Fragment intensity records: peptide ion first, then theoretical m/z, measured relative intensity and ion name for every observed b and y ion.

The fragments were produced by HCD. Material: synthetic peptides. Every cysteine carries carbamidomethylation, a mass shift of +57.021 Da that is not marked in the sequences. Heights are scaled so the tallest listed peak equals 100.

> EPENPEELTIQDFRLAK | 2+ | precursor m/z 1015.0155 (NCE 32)
[147.113, 22] (y1);
[218.150, 8] (y2);
[227.103, 51] (b2);
[356.145, 70] (b3);
[470.188, 19] (b4);
[487.335, 8] (y4);
[634.404, 86] (y5);
[749.430, 38] (y6);
[780.425, 57] (y13^2);
[825.326, 7] (b7);
[837.446, 14] (y14^2);
[877.489, 53] (y7);
[941.963, 6] (b16^2);
[950.494, 16] (y16^2);
[990.573, 39] (y8);
[1091.621, 100] (y9);
[1204.705, 65] (y10);
[1333.747, 43] (y11);
[1462.790, 16] (y12);
[1559.843, 85] (y13);
[1673.886, 11] (y14)

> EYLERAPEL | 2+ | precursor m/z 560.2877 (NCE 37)
[132.102, 22] (y1);
[293.113, 8] (b2);
[358.197, 20] (y3);
[429.234, 6] (y4);
[585.336, 25] (y5);
[691.341, 6] (b5);
[714.378, 62] (y6);
[827.462, 100] (y7);
[990.525, 7] (y8)

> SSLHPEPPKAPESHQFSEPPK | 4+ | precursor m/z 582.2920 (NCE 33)
[147.113, 34] (y1);
[175.071, 13] (b2);
[244.166, 33] (y2);
[341.218, 100] (y3);
[374.685, 15] (b7^2);
[425.214, 48] (b4);
[428.207, 14] (y11^3);
[485.243, 6] (y8^2);
[522.777, 8] (b10^2);
[528.759, 15] (y9^2);
[541.602, 15] (b15^3);
[557.293, 9] (y5);
[559.286, 59] (y15^3);
[634.651, 31] (y17^3);
[635.825, 8] (b12^2);
[641.807, 45] (y11^2);
[651.310, 43] (b6);
[662.650, 10] (b18^3);
[677.325, 41] (y12^2);
[679.341, 11] (b13^2);
[704.361, 28] (y6);
[741.373, 11] (y13^2);
[747.870, 13] (b14^2);
[748.362, 20] (b7);
[789.899, 15] (y14^2);
[832.420, 16] (y7);
[838.426, 29] (y15^2)

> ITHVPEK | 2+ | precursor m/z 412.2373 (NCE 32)
[147.113, 79] (y1);
[305.171, 40] (y5^2);
[352.198, 19] (b3);
[355.695, 20] (y6^2);
[373.208, 100] (y3);
[472.277, 40] (y4);
[710.383, 15] (y6)

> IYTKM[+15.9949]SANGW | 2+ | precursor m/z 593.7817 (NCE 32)
[205.097, 89] (y1);
[262.119, 96] (y2);
[277.155, 58] (b2);
[376.162, 8] (y3);
[378.202, 11] (b3);
[447.199, 5] (y4);
[491.737, 5] (b9^2);
[506.297, 5] (b4);
[537.240, 8] (y9^2);
[653.333, 7] (b5);
[681.266, 6] (y6);
[740.365, 8] (b6);
[809.361, 27] (y7);
[811.402, 17] (b7);
[910.409, 100] (y8);
[925.445, 21] (b8);
[982.466, 20] (b9);
[1073.472, 42] (y9)

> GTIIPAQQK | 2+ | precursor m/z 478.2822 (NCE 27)
[147.113, 1] (y1);
[159.076, 3] (b2);
[272.160, 21] (b3);
[275.171, 2] (y2);
[286.164, 8] (y5^2);
[342.706, 3] (y6^2);
[385.245, 5] (b4);
[399.248, 1] (y7^2);
[403.230, 1] (y3);
[474.267, 2] (y4);
[482.297, 1] (b5);
[571.320, 100] (y5);
[684.404, 18] (y6);
[797.488, 5] (y7);
[809.452, 1] (b8)